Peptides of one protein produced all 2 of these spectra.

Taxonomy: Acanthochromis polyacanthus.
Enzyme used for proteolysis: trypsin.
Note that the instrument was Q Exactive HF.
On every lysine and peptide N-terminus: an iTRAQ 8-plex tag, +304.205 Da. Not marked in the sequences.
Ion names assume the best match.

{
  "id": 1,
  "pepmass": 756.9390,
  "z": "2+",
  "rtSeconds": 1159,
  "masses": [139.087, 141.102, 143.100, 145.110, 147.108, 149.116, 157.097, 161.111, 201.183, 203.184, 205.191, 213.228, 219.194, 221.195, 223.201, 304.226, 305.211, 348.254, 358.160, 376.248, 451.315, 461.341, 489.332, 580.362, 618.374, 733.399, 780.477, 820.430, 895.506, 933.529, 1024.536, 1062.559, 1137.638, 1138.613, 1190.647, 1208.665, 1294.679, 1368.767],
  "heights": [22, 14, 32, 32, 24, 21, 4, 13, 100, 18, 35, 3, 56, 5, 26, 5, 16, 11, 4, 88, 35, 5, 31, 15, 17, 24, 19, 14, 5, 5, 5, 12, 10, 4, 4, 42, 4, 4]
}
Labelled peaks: y1 +K = 451.315; y2 +E = 580.362; y4 +SI = 780.477; y5 +D = 895.506; y6 +E = 1024.536; y7 +I = 1137.638; b1 +A = 376.248; b2 +I = 489.332; b3 +E = 618.374; b4 +D = 733.399; b5 +S = 820.430; b6 +I = 933.529; b7 +E = 1062.559; a1 = 348.254; a2 = 461.341; internal IED = 358.160; cleaved tag = 305.211
Peptide: AIEDSIEK - 99%

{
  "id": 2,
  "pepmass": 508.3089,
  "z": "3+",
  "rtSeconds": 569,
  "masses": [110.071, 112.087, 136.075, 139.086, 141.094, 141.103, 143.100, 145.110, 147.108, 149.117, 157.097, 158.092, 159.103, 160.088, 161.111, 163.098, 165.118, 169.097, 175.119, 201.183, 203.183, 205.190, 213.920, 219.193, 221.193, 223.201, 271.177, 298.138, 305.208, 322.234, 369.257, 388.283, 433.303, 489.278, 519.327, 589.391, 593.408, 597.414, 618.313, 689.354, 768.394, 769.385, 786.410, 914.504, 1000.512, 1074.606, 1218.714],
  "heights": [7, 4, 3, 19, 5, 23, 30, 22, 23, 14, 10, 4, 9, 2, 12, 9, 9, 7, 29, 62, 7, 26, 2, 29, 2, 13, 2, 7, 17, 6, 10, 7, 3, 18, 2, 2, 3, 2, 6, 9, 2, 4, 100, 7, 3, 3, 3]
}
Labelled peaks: y1 +R = 175.119; y4 +SNL = 489.278; y5 +E = 618.313; y6 +A = 689.354; y7 +P = 786.410; b1^2 +K = 369.257; y1-NH3 = 158.092; y2-NH3 = 271.177; y7-H2O = 768.394; y7-NH3 = 769.385; internal PAE = 298.138; R-NH3 immonium = 112.087
Peptide: KPAESNLR - 99%

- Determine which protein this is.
  Glutamine synthetase (A0A3Q1FN34).

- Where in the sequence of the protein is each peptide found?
  KPAESNLR (107-114), AIEDSIEK (269-276).

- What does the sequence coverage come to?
  16 of 371 residues (4%).